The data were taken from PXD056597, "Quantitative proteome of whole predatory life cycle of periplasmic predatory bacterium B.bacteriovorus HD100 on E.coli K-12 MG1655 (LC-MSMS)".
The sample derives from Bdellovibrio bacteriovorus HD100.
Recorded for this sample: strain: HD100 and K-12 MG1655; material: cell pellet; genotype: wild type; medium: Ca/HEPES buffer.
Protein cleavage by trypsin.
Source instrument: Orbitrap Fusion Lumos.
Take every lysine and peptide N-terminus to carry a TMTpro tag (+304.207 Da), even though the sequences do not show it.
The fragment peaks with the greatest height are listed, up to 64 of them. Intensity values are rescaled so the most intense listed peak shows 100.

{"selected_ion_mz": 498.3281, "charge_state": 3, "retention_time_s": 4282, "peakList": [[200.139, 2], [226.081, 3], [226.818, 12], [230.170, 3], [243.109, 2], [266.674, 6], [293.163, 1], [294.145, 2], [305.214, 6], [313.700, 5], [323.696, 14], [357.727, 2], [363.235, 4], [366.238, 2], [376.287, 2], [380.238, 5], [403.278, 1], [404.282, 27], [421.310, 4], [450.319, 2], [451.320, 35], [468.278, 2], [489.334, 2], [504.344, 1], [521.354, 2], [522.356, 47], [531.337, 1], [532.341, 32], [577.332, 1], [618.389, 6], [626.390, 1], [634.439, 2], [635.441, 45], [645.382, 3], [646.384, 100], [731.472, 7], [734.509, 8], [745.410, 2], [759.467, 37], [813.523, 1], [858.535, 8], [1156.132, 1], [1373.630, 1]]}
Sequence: VQNLVLAK, 99%
Calculated monoisotopic mass: 1491.9634 Da
Mass error: -0.6 ppm
Matched intensity: 81%
Cleavages seen: 7 of 7
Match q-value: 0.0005
Protein: Adventurous gliding motility protein R (B9G79_11415, A0A1Z3N9N5)
Residues: 51-58
Precursor neutral mass: 1491.962 Da
Residues whose order the peaks leave open: none
Explained peaks:
243.109: int. QN
305.214: cleaved tag
376.287: a1
404.282: b1
451.320: y1
504.344: a2
522.356: y2
532.341: b2
618.389: a3
635.441: y3
646.384: b3
731.472: a4
734.509: y4
759.467: b4
858.535: b5